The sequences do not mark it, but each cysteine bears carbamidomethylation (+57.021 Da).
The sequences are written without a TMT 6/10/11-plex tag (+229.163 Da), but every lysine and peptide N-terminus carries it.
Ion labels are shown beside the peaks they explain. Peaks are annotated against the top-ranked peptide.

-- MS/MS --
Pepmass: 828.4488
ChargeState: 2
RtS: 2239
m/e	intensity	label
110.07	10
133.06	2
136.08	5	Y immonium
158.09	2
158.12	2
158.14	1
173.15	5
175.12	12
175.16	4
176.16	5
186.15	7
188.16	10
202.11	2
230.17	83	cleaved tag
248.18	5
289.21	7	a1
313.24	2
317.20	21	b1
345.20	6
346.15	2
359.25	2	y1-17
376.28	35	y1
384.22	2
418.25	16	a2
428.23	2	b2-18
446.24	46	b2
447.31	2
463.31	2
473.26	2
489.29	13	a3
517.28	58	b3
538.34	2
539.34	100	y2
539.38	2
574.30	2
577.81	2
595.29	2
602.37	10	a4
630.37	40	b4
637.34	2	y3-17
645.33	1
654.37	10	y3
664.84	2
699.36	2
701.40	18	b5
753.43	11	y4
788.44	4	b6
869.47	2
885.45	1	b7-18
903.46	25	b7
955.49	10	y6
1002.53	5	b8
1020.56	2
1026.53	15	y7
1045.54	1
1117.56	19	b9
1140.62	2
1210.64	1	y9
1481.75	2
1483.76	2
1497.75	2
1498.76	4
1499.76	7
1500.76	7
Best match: SQ(+0.98)AIASDVDYK
Est. probability: 0.99
Not ruled out: -
Chemical formula: C67[13C]8H120N14[15N]2O25 | Theoretical neutral mass: 1654.8820 Da | Error: +0.7 ppm | Share of listed intensity explained: 81% | Bond coverage: 10 of 10 | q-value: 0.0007 | Species: Mus musculus

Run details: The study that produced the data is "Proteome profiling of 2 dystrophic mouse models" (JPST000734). The sample was sourced from Mus musculus. Experimental condition: strain: C57BL/6 background; material: tibialis anterior muscle; health: mixed: healthy and Duchenne muscular dystrophy models; time: 80 weeks of age; multiplexed genotypes: wild type, mdx, mdx52 (3 mice each); fraction: IEF fraction 21. Enzyme: trypsin. Spectra from Q Exactive, fragmentation method HCD.